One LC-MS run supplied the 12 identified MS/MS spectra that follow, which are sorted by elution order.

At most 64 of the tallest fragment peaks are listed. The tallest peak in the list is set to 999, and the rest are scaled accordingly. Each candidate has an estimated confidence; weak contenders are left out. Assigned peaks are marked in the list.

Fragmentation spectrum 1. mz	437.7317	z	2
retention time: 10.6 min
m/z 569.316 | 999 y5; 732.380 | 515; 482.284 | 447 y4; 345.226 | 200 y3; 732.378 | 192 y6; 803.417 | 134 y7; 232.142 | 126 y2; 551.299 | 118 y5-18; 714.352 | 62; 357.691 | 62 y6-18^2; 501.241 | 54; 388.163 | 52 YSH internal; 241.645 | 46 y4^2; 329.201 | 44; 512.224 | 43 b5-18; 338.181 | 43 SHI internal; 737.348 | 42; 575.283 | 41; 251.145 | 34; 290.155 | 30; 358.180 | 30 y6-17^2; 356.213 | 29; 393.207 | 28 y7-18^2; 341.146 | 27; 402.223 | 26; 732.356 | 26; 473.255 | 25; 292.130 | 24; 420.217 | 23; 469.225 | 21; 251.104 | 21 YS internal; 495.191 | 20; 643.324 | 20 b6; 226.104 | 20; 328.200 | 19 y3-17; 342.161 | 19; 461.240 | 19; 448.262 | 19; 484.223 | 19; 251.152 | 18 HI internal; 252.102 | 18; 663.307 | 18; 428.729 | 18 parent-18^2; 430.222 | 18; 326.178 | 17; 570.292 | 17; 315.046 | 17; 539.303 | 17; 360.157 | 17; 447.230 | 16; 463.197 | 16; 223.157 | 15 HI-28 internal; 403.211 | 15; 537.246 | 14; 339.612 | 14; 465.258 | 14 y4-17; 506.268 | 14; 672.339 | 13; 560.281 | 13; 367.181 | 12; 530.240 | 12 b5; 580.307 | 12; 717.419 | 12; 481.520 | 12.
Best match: AAYSHIGR
Probability correct: 99%
Modifications: none
Calculated monoisotopic mass: 873.4457 Da
Backbone bonds with an ion: 6 of 7
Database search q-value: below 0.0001
Protein match: Outer membrane protein assembly factor BamA (bamA, Q57CY5)

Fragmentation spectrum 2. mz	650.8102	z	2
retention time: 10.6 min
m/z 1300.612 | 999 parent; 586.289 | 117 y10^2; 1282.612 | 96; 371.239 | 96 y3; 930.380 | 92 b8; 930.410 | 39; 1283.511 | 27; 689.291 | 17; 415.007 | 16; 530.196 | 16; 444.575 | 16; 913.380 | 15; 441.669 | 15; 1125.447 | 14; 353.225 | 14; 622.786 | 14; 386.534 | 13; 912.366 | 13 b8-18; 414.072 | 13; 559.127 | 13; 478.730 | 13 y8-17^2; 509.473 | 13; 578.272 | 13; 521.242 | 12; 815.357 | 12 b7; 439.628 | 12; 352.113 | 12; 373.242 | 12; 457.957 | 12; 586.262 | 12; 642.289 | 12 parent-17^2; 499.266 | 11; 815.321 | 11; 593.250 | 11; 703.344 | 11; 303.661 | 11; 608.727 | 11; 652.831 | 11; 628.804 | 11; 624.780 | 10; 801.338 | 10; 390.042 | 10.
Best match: EPTDRTDDPVR
Probability correct: 90%
Modifications: none
Calculated monoisotopic mass: 1299.6055 Da
Backbone bonds with an ion: 3 of 10
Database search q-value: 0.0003
Protein match: RNA polymerase sigma factor RpoD (rpoD, Q57C32)

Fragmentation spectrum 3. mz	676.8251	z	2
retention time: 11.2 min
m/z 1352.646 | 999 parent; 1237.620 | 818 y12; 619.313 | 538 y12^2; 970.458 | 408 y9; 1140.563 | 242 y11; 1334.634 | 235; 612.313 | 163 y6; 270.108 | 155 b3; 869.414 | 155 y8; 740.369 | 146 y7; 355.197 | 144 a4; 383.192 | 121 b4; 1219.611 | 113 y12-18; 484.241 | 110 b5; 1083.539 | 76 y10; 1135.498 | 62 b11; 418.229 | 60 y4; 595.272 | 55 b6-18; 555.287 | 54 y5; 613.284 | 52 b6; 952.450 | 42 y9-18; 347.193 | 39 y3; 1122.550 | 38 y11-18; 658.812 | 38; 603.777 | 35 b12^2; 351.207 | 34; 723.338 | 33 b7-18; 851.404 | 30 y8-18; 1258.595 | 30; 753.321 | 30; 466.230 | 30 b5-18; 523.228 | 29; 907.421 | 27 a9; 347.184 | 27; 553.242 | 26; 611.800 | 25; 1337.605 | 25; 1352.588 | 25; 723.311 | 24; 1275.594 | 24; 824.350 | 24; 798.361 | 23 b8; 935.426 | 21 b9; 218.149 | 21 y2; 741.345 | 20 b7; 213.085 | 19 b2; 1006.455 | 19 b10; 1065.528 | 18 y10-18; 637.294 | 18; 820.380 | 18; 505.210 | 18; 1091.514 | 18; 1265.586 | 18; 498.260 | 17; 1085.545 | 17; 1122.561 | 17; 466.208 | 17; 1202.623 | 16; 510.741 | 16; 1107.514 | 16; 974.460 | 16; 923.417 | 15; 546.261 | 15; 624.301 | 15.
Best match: DPGLTEQGHAEAK
Probability correct: 99%
Modifications: none
Calculated monoisotopic mass: 1351.6368 Da
Backbone bonds with an ion: 12 of 12
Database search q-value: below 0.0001
Protein match: 2,3-bisphosphoglycerate-dependent phosphoglycerate mutase (gpmA, Q576R3)

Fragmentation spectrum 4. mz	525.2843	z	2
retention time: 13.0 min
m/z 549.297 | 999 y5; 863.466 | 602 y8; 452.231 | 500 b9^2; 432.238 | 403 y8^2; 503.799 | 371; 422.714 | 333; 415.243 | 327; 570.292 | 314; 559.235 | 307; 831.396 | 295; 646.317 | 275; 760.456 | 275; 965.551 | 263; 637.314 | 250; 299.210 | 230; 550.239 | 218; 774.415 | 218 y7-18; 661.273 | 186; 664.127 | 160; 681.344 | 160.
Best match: SVADKPSAFK
Probability correct: 90%
Modifications: none
Calculated monoisotopic mass: 1048.5553 Da
Backbone bonds with an ion: 3 of 9
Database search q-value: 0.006
Protein match: DNA 3'-5' helicase (BruAb1_1408, Q57C96)

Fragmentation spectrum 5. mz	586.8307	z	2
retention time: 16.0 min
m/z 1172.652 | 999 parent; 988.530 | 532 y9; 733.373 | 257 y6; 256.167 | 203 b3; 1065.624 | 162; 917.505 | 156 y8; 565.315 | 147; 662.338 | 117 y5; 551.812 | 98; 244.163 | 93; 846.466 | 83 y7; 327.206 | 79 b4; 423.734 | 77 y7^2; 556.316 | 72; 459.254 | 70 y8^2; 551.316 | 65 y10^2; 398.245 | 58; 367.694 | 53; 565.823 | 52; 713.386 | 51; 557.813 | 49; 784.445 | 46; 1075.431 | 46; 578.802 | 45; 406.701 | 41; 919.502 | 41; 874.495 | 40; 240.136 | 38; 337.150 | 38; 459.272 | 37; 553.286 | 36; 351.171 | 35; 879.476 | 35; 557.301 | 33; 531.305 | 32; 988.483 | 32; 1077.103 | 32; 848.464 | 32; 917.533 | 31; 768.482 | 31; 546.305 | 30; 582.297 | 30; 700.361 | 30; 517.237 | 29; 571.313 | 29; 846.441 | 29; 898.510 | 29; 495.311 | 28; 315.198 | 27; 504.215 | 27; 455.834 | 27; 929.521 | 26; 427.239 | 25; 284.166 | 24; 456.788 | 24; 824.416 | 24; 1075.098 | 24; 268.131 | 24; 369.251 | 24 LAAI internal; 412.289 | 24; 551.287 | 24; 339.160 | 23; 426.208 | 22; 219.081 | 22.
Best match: ALAAIAKEEEK
Probability correct: 99%
Modifications: none
Calculated monoisotopic mass: 1171.6449 Da
Backbone bonds with an ion: 6 of 10
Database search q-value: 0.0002
Protein match: 3-dehydroquinate dehydratase (aroQ, P0C101)

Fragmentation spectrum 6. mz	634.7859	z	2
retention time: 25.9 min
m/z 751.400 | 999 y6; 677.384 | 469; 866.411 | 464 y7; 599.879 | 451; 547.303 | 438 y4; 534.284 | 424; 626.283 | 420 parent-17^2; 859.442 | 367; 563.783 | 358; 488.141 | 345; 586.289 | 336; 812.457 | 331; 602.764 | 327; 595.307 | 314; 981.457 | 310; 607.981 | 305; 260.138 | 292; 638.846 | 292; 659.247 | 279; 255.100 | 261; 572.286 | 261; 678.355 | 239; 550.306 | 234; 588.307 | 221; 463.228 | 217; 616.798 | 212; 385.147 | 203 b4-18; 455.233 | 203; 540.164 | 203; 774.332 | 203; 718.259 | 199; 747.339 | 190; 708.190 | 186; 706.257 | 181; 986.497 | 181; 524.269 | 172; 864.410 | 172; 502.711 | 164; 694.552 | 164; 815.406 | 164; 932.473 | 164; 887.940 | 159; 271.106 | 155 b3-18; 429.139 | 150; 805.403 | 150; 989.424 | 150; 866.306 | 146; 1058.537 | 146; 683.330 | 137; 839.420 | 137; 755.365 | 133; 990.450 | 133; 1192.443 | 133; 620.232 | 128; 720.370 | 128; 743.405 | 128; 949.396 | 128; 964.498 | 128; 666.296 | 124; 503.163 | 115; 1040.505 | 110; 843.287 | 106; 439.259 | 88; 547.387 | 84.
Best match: SSNNDGFIC[+57.0215]VR
Probability correct: 90%
Modifications: carbamidomethylation on C9
Calculated monoisotopic mass: 1267.5615 Da
Backbone bonds with an ion: 3 of 10
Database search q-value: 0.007
Protein match: Lipoprotein (BruAb1_0813, Q57DV4)

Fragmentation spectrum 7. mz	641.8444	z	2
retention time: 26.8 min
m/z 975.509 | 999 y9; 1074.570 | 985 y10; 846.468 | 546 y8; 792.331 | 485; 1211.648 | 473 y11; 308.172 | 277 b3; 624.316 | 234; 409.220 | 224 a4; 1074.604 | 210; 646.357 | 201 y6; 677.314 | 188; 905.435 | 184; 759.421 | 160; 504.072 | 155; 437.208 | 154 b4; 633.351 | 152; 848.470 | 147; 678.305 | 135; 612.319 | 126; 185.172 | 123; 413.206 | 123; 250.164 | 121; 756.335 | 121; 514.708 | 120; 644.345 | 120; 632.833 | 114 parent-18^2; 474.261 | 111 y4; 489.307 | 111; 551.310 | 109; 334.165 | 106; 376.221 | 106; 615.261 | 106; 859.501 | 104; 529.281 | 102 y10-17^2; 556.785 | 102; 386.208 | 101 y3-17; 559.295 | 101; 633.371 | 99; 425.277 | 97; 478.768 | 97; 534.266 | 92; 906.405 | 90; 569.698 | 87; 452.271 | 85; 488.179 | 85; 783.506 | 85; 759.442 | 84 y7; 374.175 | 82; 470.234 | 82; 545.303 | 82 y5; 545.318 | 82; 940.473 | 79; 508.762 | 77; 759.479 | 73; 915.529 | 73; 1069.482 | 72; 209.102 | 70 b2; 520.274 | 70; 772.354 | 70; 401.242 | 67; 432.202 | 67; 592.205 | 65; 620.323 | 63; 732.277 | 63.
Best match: AHVESLTAALDR
Probability correct: 99%
Modifications: none
Calculated monoisotopic mass: 1281.6677 Da
Backbone bonds with an ion: 8 of 11
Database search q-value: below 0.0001
Protein match: Cyclic beta 1-2 glucan synthetase (BruAb1_0108, Q57FR0)

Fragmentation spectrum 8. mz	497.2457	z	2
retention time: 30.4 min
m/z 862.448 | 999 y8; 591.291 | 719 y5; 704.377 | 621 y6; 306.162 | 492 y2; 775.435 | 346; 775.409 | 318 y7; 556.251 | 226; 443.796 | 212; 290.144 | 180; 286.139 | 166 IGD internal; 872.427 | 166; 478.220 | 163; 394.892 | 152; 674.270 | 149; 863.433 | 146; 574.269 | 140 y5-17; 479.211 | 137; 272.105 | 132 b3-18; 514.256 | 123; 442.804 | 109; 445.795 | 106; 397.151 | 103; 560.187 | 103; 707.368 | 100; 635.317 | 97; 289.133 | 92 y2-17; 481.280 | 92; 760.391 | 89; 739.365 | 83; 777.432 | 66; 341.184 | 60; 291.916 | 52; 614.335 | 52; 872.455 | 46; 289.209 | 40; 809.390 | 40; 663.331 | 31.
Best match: MSALIGDMR
Probability correct: 99%
Modifications: none
Calculated monoisotopic mass: 992.4783 Da
Backbone bonds with an ion: 5 of 8
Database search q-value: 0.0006
Protein match: Membrane protein (BruAb1_1322, Q57CH8)

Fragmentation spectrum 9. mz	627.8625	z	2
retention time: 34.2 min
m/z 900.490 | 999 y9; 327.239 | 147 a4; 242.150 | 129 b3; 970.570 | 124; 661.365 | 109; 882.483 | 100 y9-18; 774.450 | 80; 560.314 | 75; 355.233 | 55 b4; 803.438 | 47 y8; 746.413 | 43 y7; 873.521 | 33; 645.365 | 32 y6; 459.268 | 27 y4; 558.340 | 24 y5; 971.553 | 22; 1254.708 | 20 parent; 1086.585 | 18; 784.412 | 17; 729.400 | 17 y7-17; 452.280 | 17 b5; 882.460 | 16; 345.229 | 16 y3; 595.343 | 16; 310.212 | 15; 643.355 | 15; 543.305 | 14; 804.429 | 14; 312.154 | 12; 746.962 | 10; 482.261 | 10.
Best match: LAGLPGTSVNGLR
Probability correct: 99%
Modifications: none
Calculated monoisotopic mass: 1253.7092 Da
Backbone bonds with an ion: 8 of 12
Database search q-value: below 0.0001
Protein match: phosphoglucomutase (alpha-D-glucose-1,6-bisphosphate-dependent) (pgm, Q57FV8)
Probable co-eluting peptide: GLDPVITGQLSR, 2+, precursor 628.35. Ions: b5 482.261, y5 560.314, b6 595.343, y6 661.365, y7 774.450, y8 873.521, y9 970.570

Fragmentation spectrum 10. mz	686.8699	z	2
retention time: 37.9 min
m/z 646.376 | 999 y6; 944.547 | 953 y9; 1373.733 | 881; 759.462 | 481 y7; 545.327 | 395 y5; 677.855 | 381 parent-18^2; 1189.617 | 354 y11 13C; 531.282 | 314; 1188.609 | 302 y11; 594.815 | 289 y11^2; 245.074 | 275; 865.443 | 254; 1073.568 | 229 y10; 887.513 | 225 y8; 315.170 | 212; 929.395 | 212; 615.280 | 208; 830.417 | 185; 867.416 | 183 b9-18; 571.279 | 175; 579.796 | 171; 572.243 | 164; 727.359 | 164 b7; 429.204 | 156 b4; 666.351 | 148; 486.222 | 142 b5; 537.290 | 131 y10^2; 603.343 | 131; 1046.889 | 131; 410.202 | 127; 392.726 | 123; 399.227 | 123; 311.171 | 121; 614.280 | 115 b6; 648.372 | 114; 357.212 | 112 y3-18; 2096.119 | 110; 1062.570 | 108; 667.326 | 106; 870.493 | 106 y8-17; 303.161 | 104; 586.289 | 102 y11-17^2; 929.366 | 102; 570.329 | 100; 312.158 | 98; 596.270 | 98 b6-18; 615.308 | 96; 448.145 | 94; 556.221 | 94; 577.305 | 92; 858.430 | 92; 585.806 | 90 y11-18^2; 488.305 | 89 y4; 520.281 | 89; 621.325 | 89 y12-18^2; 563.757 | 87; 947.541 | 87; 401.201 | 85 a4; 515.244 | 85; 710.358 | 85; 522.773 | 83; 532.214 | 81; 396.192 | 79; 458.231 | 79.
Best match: LADEGQLTGLLDK
Probability correct: 99%
Modifications: none
Calculated monoisotopic mass: 1371.7246 Da
Backbone bonds with an ion: 8 of 12
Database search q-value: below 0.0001
Protein match: Glycine cleavage system H protein (gcvH, Q2YKY0)

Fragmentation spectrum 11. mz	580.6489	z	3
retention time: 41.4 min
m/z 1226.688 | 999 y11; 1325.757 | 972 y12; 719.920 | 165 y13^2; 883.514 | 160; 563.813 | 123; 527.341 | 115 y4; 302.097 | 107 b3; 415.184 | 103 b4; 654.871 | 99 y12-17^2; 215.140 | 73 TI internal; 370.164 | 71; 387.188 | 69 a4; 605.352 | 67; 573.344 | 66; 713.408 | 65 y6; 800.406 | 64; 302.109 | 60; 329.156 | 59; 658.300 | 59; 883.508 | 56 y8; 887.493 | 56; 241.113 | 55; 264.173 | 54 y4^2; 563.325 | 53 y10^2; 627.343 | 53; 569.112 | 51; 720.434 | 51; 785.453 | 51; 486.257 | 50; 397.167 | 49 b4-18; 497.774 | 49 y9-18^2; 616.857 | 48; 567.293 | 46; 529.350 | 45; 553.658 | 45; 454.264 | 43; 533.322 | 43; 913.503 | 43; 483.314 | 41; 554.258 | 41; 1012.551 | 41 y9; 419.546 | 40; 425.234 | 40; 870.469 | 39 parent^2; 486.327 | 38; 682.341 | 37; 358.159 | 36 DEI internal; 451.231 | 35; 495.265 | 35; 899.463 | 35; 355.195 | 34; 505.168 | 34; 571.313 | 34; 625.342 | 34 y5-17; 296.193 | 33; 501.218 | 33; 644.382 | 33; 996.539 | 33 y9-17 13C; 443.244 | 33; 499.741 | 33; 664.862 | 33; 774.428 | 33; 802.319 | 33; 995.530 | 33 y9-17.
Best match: GDEIVTIEGLADVRPR
Probability correct: 99%
Modifications: none
Calculated monoisotopic mass: 1738.9214 Da
Backbone bonds with an ion: 8 of 15
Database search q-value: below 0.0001
Protein match: Aconitate hydratase (acnA, Q57FS8)

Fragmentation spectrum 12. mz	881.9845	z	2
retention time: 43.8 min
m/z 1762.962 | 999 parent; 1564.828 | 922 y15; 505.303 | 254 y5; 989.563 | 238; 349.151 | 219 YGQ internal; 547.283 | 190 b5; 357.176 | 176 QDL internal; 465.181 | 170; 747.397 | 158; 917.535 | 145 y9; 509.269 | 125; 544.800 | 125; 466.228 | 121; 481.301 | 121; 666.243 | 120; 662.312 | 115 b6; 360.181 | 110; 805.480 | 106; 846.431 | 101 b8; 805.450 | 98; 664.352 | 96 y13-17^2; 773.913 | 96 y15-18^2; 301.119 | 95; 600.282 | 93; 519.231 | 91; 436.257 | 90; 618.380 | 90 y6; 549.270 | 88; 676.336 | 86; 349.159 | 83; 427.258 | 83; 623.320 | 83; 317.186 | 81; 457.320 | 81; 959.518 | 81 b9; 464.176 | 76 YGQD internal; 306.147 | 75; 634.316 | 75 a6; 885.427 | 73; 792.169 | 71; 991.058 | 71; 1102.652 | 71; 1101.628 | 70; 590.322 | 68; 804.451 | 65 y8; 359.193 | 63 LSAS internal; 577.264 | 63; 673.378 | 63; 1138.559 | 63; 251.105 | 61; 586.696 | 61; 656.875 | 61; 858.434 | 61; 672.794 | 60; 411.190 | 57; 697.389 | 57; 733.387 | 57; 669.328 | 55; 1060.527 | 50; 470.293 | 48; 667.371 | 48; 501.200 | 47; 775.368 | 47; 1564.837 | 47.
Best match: VVYGQDLAIDALSASIK
Probability correct: 90%
Modifications: none
Calculated monoisotopic mass: 1761.9513 Da
Backbone bonds with an ion: 7 of 16
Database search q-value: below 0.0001
Protein match: ClpA, ATP-dependent Clp protease, ATP-binding subunit ClpA (clpA, Q57CX0)

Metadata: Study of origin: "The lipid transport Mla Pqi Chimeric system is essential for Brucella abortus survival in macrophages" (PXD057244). Source species: Brucella abortus. The sample: material: cell lysate; extract: Strep-tag affinity pull-down of MpcA (MagStrep XT beads). Digestion was done with trypsin. The instrument in this experiment was timsTOF Pro.